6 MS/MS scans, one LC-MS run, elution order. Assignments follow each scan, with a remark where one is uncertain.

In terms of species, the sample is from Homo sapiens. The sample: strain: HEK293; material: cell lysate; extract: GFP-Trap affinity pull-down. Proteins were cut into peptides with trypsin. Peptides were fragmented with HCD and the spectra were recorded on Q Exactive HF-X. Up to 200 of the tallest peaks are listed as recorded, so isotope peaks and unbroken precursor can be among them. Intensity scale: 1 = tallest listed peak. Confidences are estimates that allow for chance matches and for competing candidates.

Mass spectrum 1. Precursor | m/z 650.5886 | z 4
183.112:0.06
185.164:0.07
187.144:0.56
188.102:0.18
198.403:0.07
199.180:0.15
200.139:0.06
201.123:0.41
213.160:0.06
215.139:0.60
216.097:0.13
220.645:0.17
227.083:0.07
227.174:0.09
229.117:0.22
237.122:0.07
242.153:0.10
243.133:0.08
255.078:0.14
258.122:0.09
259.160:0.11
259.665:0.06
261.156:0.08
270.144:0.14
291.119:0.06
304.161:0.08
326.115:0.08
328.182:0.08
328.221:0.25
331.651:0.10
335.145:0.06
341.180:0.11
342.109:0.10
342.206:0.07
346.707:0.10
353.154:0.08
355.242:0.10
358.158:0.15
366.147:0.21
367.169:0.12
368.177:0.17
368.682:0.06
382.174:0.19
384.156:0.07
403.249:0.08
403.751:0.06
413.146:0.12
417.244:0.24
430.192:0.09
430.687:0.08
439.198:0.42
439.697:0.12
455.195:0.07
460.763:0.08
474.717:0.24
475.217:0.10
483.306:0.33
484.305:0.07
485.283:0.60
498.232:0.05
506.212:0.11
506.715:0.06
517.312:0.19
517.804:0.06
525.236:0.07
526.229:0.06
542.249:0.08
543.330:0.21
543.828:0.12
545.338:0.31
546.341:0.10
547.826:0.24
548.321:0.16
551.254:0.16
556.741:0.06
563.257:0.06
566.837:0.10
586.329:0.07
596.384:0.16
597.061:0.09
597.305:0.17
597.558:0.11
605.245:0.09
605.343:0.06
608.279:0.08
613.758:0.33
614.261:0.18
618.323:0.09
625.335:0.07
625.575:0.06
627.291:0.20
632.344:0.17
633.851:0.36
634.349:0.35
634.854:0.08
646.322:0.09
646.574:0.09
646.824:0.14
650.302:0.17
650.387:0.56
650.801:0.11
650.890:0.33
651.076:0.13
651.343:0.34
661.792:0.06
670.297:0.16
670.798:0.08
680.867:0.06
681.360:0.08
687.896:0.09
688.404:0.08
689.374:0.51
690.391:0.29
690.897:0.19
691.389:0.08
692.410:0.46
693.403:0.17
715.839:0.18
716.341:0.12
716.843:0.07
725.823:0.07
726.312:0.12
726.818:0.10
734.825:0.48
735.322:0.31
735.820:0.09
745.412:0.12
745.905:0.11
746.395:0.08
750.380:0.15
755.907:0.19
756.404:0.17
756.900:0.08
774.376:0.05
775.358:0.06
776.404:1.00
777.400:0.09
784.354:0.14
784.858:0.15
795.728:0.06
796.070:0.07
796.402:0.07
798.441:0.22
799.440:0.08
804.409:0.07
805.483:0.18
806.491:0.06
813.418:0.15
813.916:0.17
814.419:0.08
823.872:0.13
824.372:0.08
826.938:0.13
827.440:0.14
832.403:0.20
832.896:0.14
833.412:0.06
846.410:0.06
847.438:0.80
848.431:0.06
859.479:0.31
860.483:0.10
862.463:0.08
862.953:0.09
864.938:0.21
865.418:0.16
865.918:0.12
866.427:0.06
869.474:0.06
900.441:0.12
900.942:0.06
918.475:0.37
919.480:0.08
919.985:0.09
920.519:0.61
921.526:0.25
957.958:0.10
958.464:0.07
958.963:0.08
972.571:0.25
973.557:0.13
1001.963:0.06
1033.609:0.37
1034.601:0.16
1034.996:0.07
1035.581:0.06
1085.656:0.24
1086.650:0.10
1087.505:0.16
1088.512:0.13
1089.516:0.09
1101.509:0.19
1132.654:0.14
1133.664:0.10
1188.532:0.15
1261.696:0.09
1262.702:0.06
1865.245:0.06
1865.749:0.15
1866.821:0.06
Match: RVVQLSDACDMLGDHIVLDSVRR as its M+2 isotope
Confidence: very high, 99%
Elemental formula: C108H185N35O35S2
Bonds covered: 14 of 22
Precursor neutral mass: 2598.325 Da (M+2 peak)
Fragment matches: 242.153 [b4 2+], 259.160 [y4 2+], 342.206 [b6 2+], 355.242 [b3], 483.306 [b4], 484.305 [b4 M+1], 517.312 [y4], 547.826 [y9 2+], 596.384 [b5], 605.343 [y10 2+], 625.335 [y11-NH3 2+], 632.344 [y5], 633.851 [y11 2+], 634.349 [y11 2+ M+1], 634.854 [y11 2+ M+2], 690.391 [y12 2+], 690.897 [y12 2+ M+1], 755.907 [y13 2+], 756.404 [y13 2+ M+1], 756.900 [y13 2+ M+2], 798.441 [b7], 799.440 [b7 M+1], 804.409 [y14-H2O 2+], 813.418 [y14 2+], 813.916 [y14 2+ M+1], 814.419 [y14 2+ M+2], 864.938 [y15 2+], 869.474 [b8], 900.441 [y16 2+], 900.942 [y16 2+ M+1], 957.958 [y17 2+], 958.464 [y17 2+ M+1], 958.963 [y17 2+ M+2], 1087.505 [b10], 1088.512 [b10 M+1], 1089.516 [b10 M+2]

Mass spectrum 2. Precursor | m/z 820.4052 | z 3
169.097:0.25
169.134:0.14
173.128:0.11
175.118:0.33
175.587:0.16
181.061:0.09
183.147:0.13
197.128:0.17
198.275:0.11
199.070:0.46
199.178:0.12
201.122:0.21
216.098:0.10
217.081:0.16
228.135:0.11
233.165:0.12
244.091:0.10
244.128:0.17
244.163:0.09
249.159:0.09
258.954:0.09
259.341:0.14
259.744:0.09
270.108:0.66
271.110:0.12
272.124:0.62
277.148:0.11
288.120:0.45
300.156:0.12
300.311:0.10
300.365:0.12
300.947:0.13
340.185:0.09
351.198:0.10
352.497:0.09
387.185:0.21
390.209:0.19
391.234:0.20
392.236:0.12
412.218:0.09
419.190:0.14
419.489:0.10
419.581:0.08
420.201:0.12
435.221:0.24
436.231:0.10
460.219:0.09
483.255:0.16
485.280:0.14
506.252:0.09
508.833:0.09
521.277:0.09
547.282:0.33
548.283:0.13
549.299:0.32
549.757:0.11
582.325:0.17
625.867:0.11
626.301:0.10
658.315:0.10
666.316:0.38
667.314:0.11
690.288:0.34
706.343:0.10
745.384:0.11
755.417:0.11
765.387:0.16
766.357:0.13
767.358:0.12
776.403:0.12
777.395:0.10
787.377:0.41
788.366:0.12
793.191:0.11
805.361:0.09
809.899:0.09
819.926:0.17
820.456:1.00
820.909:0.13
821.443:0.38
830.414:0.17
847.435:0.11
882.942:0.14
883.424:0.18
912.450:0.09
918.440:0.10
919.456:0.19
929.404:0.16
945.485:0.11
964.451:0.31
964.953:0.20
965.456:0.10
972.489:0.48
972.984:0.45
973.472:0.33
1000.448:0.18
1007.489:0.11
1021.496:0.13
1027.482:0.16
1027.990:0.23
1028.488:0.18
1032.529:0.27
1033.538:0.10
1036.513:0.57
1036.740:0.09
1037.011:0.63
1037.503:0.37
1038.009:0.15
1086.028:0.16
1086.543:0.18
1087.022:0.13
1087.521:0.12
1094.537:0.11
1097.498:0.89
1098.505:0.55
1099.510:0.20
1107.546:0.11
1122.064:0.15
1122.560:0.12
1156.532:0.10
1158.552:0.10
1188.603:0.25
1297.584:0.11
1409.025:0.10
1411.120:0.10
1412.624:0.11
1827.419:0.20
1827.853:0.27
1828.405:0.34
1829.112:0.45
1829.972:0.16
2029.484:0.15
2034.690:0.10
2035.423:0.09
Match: DTAVQGNIRLSFEDFVTMTASR as its M+1 isotope
Confidence: very high, 99%
Elemental formula: C105H168N30O36S
Bonds covered: 11 of 21
Precursor neutral mass: 2458.194 Da (M+1 peak)
Fragment matches: 175.118 [y1], 199.070 [b2-H2O], 217.081 [b2], 270.108 [b3-H2O], 271.110 [b3-H2O M+1], 288.120 [b3], 387.185 [b4], 666.316 [y6], 667.314 [y6 M+1], 765.387 [y7], 830.414 [y14 2+], 912.450 [y8], 972.489 [y17 2+], 972.984 [y17 2+ M+1], 1027.482 [y9], 1027.990 [y18-NH3 2+], 1028.488 [y18-NH3 2+ M+1], 1036.513 [y18 2+], 1037.011 [y18 2+ M+1], 1086.028 [y19 2+], 1156.532 [y10]

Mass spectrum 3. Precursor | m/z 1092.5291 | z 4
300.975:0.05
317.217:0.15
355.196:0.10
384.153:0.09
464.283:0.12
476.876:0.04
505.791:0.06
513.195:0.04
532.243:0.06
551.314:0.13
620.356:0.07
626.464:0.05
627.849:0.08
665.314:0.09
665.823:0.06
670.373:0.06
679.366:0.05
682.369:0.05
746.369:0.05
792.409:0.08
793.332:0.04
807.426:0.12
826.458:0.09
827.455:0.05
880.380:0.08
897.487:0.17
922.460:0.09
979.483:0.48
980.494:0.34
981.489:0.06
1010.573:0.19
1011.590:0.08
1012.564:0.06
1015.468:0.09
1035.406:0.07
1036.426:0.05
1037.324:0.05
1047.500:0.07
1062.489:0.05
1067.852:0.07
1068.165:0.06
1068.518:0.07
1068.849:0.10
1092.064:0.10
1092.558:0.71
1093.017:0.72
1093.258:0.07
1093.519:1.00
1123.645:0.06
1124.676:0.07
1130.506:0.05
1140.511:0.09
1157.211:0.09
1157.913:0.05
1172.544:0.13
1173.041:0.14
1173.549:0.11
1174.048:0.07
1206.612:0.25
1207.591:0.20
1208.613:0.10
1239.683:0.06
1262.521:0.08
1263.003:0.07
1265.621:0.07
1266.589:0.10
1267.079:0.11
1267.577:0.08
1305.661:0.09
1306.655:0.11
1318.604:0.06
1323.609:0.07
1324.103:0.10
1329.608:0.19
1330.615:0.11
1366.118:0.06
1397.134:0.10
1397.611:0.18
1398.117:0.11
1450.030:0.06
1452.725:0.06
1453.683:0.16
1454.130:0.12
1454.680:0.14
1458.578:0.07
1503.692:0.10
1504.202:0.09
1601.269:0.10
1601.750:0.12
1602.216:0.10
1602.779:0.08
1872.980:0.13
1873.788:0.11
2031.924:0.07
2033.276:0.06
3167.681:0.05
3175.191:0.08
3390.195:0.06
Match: GYYEQTGVGPLPVVLFNGMPFEREQLDPDELETITM(ox)HK as its M+1 isotope
Confidence: low, 55%
Precursor neutral mass: 4366.087 Da (M+1 peak)
Fragment matches: 384.153 [b3], 513.195 [b4], 532.243 [y4], 665.314 [y11 2+], 746.369 [y6], 880.380 [b8-H2O], 1067.852 [y27 3+], 1172.544 [y19 2+], 1173.041 [y19 2+ M+1], 1173.549 [y19 2+ M+2], 1174.048 [y19 2+ M+3], 1266.589 [y21 2+], 1323.609 [y22 2+], 1324.103 [y22 2+ M+1], 1329.608 [y11], 1330.615 [y11 M+1], 1397.134 [y23 2+], 1452.725 [b26-H2O 2+], 1453.683 [y24 2+], 1601.269 [y27 2+]

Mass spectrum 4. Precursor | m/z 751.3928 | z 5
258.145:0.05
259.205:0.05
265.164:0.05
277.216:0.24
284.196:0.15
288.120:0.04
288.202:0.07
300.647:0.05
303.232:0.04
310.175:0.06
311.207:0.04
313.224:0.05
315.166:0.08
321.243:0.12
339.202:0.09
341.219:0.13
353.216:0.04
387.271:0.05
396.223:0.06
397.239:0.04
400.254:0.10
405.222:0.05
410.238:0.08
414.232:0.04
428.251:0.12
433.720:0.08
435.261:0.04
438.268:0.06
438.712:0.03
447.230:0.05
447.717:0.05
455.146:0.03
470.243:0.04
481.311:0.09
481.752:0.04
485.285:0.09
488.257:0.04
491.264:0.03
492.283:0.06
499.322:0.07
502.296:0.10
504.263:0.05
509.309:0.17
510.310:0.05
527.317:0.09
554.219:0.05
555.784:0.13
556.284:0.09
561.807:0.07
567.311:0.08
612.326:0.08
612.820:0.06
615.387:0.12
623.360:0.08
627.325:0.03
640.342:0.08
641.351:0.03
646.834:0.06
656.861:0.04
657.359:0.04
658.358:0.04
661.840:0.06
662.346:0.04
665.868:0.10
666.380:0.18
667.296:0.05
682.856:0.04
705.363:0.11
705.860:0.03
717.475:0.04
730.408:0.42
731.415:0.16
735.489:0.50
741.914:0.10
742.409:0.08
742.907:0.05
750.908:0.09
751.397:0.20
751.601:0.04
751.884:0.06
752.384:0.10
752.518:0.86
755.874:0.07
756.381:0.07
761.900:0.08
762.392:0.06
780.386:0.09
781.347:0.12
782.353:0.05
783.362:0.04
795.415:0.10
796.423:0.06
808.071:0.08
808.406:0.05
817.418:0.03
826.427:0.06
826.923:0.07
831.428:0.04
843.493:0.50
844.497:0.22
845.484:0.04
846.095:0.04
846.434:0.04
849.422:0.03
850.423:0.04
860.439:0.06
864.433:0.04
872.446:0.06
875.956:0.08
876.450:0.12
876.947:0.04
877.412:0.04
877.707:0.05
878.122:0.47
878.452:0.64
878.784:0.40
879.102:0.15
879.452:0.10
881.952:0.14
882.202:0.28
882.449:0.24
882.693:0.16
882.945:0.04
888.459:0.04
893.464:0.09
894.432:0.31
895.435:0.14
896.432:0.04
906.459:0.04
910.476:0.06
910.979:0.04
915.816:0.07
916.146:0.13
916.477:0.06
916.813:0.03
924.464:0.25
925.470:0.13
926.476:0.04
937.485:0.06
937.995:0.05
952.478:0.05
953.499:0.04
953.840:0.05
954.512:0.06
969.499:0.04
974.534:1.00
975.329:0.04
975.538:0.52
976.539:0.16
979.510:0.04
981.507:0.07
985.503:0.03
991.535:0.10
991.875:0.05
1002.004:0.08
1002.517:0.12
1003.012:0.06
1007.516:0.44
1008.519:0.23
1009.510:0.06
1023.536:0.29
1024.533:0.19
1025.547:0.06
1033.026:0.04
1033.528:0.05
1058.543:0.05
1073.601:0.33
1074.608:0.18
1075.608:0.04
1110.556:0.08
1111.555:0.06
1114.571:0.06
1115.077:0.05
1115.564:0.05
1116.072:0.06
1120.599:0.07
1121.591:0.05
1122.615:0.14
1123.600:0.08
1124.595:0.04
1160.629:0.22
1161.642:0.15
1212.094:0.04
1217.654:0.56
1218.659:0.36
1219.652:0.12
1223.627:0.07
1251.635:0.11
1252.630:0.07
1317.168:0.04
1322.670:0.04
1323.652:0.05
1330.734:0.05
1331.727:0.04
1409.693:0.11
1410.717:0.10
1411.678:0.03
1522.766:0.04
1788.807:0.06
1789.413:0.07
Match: GGLSDDHVLILPIGHYQSVVELSAEVVEEVEKYK as its M+1 isotope
Confidence: moderate, 65%
Close rivals: GGLSDDHVLILPIGHYQ(deam)SVVELSAEVVEEVEKYK, very low, 20%
Either deamidation, or the instrument picked a heavier isotope.
Precursor neutral mass: 3751.928 Da (M+1 peak)
Fragment matches, taking the likeliest candidate: 258.145 [internal GLS], 288.120 [internal SAE], 310.175 [y2], 315.166 [b4], 405.222 [internal PIGH], 414.232 [internal QSVV], 438.268 [y3], 438.712 [b9-H2O 2+], 447.717 [b9 2+], 504.263 [b10 2+], 561.807 [y9 2+], 567.311 [y4], 656.861 [b13-H2O 2+], 657.359 [b13-H2O 2+ M+1], 661.840 [y11 2+], 662.346 [y11 2+ M+1], 665.868 [b13 2+], 666.380 [y5], 705.363 [y12 2+], 705.860 [y12 2+ M+1], 761.900 [y13 2+], 781.347 [b8], 782.353 [b8 M+1], 783.362 [b8 M+2], 795.415 [y6], 796.423 [y6 M+1], 808.071 [y21 3+], 808.406 [y21 3+ M+1], 817.418 [y14-H2O 2+], 826.427 [y14 2+], 826.923 [y14 2+ M+1], 875.956 [y15 2+], 876.450 [y15 2+ M+1], 876.947 [y15 2+ M+2], 878.122 [y23 3+], 878.452 [y23 3+ M+1], 878.784 [y23 3+ M+2], 894.432 [b9], 895.435 [b9 M+1], 896.432 [b9 M+2], 906.459 [y7-H2O], 910.476 [b26 3+], 915.816 [y24 3+], 916.146 [y24 3+ M+1], 916.477 [y24 3+ M+2], 916.813 [y24 3+ M+3], 924.464 [y7], 925.470 [y7 M+1], 926.476 [y7 M+2], 953.499 [y25 3+], 953.840 [y25 3+ M+1], 1007.516 [b10], 1008.519 [b10 M+1], 1023.536 [y8], 1024.533 [y8 M+1], 1033.026 [y18 2+], 1033.528 [y18 2+ M+1], 1114.571 [y19 2+], 1115.077 [y19 2+ M+1], 1120.599 [b11], 1122.615 [y9], 1217.654 [b12], 1218.659 [b12 M+1], 1219.652 [b12 M+2], 1251.635 [y10], 1252.630 [y10 M+1], 1322.670 [y11], 1330.734 [b13], 1331.727 [b13 M+1], 1409.693 [y12]

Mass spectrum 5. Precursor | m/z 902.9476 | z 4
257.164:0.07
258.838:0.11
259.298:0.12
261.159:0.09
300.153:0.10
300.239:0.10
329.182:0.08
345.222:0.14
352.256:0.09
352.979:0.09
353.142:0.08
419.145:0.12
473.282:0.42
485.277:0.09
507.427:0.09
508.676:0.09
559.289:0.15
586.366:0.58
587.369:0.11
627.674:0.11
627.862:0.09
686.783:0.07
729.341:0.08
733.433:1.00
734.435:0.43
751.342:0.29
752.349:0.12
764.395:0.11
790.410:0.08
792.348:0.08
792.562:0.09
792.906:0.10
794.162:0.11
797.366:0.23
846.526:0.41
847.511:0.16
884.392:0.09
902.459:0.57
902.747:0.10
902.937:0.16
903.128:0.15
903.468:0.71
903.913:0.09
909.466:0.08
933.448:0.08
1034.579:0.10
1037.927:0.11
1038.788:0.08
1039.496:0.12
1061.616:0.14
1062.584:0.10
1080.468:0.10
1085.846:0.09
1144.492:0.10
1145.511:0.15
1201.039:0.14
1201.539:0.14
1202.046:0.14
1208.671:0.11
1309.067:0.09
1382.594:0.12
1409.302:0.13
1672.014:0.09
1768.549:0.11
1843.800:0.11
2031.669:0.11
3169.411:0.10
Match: unidentified
Precursor neutral mass: 3607.761 Da

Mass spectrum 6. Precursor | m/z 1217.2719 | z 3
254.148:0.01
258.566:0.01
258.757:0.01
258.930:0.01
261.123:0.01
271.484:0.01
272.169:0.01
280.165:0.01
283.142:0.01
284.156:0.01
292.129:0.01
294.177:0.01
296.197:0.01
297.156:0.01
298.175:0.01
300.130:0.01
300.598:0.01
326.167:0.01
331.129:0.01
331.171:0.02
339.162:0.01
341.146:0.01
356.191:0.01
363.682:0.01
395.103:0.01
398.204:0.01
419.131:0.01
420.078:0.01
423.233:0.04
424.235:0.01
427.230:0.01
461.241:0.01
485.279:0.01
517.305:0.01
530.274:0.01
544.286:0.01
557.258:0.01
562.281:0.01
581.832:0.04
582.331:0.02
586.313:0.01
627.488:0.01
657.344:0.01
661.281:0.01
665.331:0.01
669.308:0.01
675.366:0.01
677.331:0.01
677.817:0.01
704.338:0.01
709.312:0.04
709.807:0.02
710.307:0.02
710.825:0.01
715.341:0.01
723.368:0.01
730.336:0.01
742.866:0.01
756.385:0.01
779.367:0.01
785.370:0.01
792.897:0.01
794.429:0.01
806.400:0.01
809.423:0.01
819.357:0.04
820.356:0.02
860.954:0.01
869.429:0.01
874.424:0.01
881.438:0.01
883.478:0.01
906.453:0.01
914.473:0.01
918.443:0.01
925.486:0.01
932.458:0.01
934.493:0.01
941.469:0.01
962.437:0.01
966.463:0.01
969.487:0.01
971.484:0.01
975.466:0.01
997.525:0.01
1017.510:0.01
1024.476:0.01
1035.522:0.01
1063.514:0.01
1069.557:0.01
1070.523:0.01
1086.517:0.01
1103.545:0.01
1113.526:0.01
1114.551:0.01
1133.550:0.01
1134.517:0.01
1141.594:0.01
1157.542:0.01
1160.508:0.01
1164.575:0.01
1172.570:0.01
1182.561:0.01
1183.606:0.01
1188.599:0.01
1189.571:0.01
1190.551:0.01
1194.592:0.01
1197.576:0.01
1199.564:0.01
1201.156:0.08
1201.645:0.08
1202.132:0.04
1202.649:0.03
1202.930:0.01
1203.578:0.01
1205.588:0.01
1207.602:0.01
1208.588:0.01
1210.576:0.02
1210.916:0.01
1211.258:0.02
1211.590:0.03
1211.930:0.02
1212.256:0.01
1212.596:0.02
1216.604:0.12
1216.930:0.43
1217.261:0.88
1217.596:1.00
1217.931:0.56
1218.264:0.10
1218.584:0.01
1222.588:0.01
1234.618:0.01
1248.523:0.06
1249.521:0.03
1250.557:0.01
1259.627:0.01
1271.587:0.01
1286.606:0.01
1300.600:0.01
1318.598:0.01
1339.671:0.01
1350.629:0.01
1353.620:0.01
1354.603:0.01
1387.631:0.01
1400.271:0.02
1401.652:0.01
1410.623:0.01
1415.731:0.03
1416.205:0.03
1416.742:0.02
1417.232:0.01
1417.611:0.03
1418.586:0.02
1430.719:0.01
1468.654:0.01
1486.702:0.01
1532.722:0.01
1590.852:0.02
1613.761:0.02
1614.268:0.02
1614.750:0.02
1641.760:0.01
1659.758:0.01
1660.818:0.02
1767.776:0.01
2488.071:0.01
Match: SSRPEFDWQDPLVLEEQLTTDEILIRDTFR as its M+1 isotope
Confidence: high, 90%
Elemental formula: C162H250N42O54
Bonds covered: 11 of 29
Precursor neutral mass: 3648.794 Da (M+1 peak)
Fragment matches: 261.123 [y4-NH3 2+], 326.167 [internal DPL], 331.171 [b3], 341.146 [internal QDP], 423.233 [y3], 424.235 [y3 M+1], 517.305 [y8 2+], 557.258 [b5], 581.832 [y9 2+], 582.331 [y9 2+ M+1], 677.331 [y5-NH3], 704.338 [b6], 779.367 [b13 2+], 819.357 [b7], 820.356 [b7 M+1], 860.954 [y14 2+], 925.486 [y15 2+], 1201.156 [y20 2+], 1248.523 [b10], 1249.521 [b10 M+1], 1415.731 [y23 2+], 1613.761 [b27 2+], 1614.268 [b27 2+ M+1]